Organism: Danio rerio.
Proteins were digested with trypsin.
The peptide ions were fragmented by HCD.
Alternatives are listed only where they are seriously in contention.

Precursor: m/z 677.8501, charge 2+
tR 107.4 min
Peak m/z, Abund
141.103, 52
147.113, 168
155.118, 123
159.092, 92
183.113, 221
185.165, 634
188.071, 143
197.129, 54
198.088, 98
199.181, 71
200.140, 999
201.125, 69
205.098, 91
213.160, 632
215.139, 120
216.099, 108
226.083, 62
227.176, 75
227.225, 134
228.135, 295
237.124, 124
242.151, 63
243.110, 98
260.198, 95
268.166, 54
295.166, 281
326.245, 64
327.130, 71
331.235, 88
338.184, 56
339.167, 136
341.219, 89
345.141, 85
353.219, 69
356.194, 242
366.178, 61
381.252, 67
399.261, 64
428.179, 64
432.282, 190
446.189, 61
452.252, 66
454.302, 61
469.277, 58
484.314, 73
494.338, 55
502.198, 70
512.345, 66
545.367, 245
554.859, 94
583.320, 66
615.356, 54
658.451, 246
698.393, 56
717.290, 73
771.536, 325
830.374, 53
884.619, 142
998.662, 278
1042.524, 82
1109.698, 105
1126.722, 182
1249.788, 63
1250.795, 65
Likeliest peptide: VLLSAMTENTYL - 80%
Ion assignments: y2+ at 295.166 | b2+ at 213.160 | b3+ at 326.245 | b5+ at 484.314 | b6+ at 615.356 | b7-H2O+ at 698.393 | b10-H2O+ at 1042.524 | a2+ at 185.165 | internal TEN-H2O at 327.130 | internal TEN at 345.141 | internal TENT at 446.189